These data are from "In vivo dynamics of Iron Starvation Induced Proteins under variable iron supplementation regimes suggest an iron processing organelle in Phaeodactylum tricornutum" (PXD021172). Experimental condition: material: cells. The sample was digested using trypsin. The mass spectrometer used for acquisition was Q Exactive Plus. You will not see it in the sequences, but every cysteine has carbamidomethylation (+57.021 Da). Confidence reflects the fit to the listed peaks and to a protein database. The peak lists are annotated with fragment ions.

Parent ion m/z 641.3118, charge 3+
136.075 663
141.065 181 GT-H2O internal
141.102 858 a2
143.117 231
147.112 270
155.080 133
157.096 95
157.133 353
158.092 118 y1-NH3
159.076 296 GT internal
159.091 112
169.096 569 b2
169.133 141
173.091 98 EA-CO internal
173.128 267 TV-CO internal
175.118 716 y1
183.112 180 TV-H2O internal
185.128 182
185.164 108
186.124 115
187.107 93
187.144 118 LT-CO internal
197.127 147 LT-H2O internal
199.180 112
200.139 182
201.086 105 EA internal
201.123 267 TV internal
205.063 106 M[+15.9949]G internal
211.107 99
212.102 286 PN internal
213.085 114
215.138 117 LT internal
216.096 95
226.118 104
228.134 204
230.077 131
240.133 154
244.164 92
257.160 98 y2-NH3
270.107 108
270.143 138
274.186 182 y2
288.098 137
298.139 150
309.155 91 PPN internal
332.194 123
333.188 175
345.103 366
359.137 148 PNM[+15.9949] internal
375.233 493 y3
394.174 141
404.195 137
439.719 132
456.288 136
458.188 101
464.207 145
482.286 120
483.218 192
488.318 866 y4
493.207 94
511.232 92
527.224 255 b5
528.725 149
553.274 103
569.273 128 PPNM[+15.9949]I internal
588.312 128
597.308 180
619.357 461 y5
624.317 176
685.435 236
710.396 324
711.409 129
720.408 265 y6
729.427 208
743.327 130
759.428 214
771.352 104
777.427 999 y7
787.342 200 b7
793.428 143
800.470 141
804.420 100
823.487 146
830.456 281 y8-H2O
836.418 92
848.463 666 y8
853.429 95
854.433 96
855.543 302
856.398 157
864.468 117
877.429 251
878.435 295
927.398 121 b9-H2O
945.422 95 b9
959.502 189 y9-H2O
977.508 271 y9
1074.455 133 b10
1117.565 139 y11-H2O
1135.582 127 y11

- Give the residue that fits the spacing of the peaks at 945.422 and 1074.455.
  Spacing 129.033 -> glutamate (E), residue mass 129.043.

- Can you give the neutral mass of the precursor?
  The m/z less the proton mass (1.00728), all multiplied by 3, is 1920.914 Da.

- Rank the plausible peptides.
  APPNM[+15.9949]IM[+15.9949]GTEAGTMLTVR 99%

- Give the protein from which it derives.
  Carbonic anhydrase (CA, Q945G8), residues 102 to 119; number of other genes with the same peptide: 1.

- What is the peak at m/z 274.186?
  m/z 274.186, ion y2, the last 2 residues (VR), charge 1+.